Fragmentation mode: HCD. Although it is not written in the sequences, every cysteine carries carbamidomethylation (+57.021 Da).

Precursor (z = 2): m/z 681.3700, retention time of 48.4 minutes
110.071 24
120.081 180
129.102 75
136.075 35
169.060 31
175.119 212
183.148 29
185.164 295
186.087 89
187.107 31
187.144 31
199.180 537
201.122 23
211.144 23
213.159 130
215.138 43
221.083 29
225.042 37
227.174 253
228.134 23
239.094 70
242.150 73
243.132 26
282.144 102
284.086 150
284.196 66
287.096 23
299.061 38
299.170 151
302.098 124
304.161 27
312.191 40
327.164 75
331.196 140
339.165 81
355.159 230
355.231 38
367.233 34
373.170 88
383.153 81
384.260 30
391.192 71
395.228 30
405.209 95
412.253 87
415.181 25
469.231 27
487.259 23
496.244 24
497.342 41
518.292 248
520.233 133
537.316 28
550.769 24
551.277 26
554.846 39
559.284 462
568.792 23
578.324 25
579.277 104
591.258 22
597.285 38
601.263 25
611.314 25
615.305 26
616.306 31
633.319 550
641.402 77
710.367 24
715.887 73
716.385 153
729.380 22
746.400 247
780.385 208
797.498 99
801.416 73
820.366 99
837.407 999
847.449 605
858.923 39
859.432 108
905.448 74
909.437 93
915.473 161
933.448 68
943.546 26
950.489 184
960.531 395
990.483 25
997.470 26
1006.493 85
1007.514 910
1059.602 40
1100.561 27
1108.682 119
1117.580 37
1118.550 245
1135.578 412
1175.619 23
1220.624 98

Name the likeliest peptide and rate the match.
LLQGLGFN[Deamidated]LTER, very high, 99%

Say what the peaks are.
120.081 -> Imm-F, 175.119 -> y1, 186.087 -> int QG, 187.144 -> int LT-CO, 199.180 -> a2, 215.138 -> int LT, 227.174 -> b2, 228.134 -> int GLG, 242.150 -> int LQ, 299.170 -> int LQG, 304.161 -> y2, 355.231 -> b3, 384.260 -> a4, 395.228 -> b4-NH3, 405.209 -> y3, 412.253 -> b4, 518.292 -> y4, 559.284 -> y10-H2O++, 615.305 -> y5-H2O, 633.319 -> y5, 780.385 -> y6, 837.407 -> y7, 950.489 -> y8, 990.483 -> y9-NH3, 1007.514 -> y9, 1118.550 -> y10-NH3, 1135.578 -> y10

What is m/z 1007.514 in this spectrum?
The signal at m/z 1007.514 is annotated y9: the last 9 residues (GLGFNLTER), charge 1+.

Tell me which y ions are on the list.
y1, y2, y3, y4, y5, y6, y7, y8, y9 and y10.